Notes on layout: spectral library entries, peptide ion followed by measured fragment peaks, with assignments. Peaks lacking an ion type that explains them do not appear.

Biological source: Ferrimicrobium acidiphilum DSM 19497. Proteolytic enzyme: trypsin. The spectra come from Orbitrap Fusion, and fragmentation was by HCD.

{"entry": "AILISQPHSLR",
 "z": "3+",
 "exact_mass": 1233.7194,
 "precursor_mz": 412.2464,
 "ions": [[157.133,72,"a2"],[173.129,1,"internal IS-CO"],[175.119,7,"y1"],[185.128,23,"b2"],[188.103,1,"internal SQ-CO"],[199.180,45,"internal IL-CO"],[201.123,2,"internal IS"],[207.123,1,"internal PH-CO"],[216.098,11,"internal SQ"],[227.175,17,"internal IL"],[235.118,3,"internal PH"],[256.650,2,"y4++"],[288.201,2,"y2"],[298.213,4,"b3"],[305.177,24,"y5++"],[314.207,4,"internal LIS"],[338.182,8,"internal HSL"],[360.202,5,"y6-H2O++"],[360.694,9,"y6-NH3++"],[375.235,6,"y3"],[404.212,2,"y7-NH3++"],[460.260,3,"y8-H2O++"],[460.755,2,"y8-NH3++"],[469.264,16,"y8++"],[512.293,6,"y4"],[525.805,14,"y9++"],[591.341,2,"y5-H2O"],[592.324,3,"y5-NH3"],[609.346,100,"y5"],[720.374,3,"y6-NH3"],[737.404,9,"y6"],[807.412,6,"y7-NH3"],[824.436,84,"y7"],[937.519,5,"y8"]]}
Confidence: 99%

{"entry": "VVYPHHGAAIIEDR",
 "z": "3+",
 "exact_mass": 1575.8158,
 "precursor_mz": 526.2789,
 "ions": [[136.076,22,"imm Y"],[171.149,74,"a2"],[175.119,12,"y1"],[199.144,28,"b2"],[235.118,12,"internal PH"],[491.261,29,"y9++"],[532.273,20,"y4"],[559.790,95,"y10++"],[599.307,13,"y11-H2O++"],[608.318,95,"y11++"],[681.343,16,"y12-NH3++"],[689.851,100,"y12++"],[739.385,36,"y13++"],[844.457,49,"y8"],[981.516,37,"y9"]]}
Confidence: 99%

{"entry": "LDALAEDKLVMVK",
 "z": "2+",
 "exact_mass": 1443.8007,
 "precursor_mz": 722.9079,
 "ions": [[129.102,11,"y1-H2O"],[130.086,6,"y1-NH3"],[147.112,26,"y1"],[173.091,9,"internal AE-CO"],[201.086,9,"internal AE"],[201.124,8,"a2"],[229.117,27,"b2"],[246.180,18,"y2"],[300.155,61,"b3"],[371.193,18,"internal DALA"],[377.220,22,"y3"],[385.243,13,"a4"],[413.239,10,"b4"],[476.290,14,"y4"],[516.789,18,"y9++"],[573.334,30,"y10++"],[589.383,6,"y5"],[608.853,90,"y11++"],[666.365,34,"y12++"],[713.890,12,"prec-H2O++"],[714.402,16,"prec-NH3++"],[717.468,11,"y6"],[728.343,8,"b7"],[832.498,27,"y7"],[856.452,9,"b8"],[961.536,65,"y8"],[969.520,11,"b9"],[1032.575,100,"y9"],[1068.594,36,"b10"],[1145.655,25,"y10"],[1199.641,28,"b11"],[1216.692,12,"y11"],[1298.694,28,"b12"]]}
Confidence: 99%

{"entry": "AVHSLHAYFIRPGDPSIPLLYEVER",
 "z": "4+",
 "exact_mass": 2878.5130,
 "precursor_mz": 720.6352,
 "ions": [[175.120,3,"y1"],[183.150,14,"internal IP-CO"],[211.145,17,"internal IP"],[308.175,5,"b3"],[323.180,4,"b6++"],[324.230,6,"internal IPL"],[358.697,4,"b7++"],[395.206,4,"b4"],[403.233,6,"y3"],[490.280,4,"b5-H2O"],[508.295,4,"b5"],[509.786,64,"y8++"],[522.277,8,"b14+++"],[532.277,14,"y4"],[583.638,8,"b16+++"],[583.974,12,"b16+++ isotope"],[645.351,7,"b6"],[695.342,54,"y5"],[716.389,7,"b7"],[782.911,31,"b14++"],[783.412,37,"b14++ isotope"],[808.426,55,"y6"],[865.947,34,"b16-H2O++"],[866.451,44,"b16-H2O++ isotope"],[874.954,60,"b16++"],[879.462,3,"b8"],[903.819,6,"y23+++"],[904.150,14,"y23+++ isotope"],[921.507,21,"y7"],[931.497,66,"b17++"],[931.998,100,"b17++ isotope"],[1018.564,80,"y8"],[1036.567,15,"b19++"],[1037.066,21,"b19++ isotope"],[1082.588,4,"y18++"],[1083.087,7,"y18++ isotope"],[1093.111,4,"b20++"],[1093.613,6,"b20++ isotope"],[1139.608,3,"b10"],[1295.701,4,"b11"],[1296.710,4,"b11 isotope"],[1315.736,12,"y11"]]}
Confidence: 99%

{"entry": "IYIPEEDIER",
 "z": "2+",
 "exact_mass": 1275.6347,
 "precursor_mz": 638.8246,
 "ions": [[136.076,6,"imm Y"],[175.119,2,"y1"],[249.160,27,"a2"],[277.155,36,"b2"],[390.239,1,"b3"],[417.245,4,"y3"],[444.210,22,"y7++"],[471.175,1,"internal PEED"],[500.753,4,"y8++"],[532.274,2,"y4"],[661.317,6,"y5"],[790.358,6,"y6"],[870.389,2,"y7-NH3"],[887.411,100,"y7"],[1000.496,16,"y8"],[1163.557,4,"y9"]]}
Confidence: 99%